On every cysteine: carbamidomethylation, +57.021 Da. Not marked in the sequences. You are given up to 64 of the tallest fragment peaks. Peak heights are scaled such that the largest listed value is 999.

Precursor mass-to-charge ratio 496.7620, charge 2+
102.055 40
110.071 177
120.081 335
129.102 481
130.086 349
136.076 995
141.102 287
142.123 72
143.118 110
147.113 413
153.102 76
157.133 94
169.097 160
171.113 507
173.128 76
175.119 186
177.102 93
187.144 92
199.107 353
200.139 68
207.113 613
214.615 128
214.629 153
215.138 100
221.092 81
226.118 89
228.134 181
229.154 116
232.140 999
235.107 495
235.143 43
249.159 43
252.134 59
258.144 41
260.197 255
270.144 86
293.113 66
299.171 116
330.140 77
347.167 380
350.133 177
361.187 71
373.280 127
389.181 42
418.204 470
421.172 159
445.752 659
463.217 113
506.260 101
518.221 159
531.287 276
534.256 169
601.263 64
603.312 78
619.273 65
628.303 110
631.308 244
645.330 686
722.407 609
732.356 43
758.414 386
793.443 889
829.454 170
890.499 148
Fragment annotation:
- y1 +R, 175.119
- y2 +G, 232.140
- y3 +N[+0.9840], 347.167
- y4 +A, 418.204
- y5 +L, 531.287
- y6 +N, 645.330
- y7 +I, 758.414
- y8 +A, 829.454
- b2 +YA, 235.107
- y3-17, 330.140
- y6-17, 628.303
- a2, 207.113
- int(AIN), 299.171
- immonium Y, 136.076
Candidate: YAINLAN[+0.9840]GR - 0.99
Modified residues: deamidation on N7
Calculated monoisotopic mass: 991.5087 Da
Precursor error: +0.8 ppm
Share of listed intensity explained: 39%
Order not fixed by the main ion series: none

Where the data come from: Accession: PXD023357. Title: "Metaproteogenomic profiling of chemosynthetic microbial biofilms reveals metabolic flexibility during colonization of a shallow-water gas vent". Sample details: organism: microbial mat metagenome (Epsilon- and Gammaproteobacteria); material: filamentous microbial biofilm; setting: shallow-water marine gas vent, about 3 m depth; extract: total protein, Laemmli buffer and urea, in-gel trypsin digest; method: label-free nanoLC-MS/MS, C18, Q Exactive HF, data-dependent acquisition. Proteolytic enzyme: trypsin.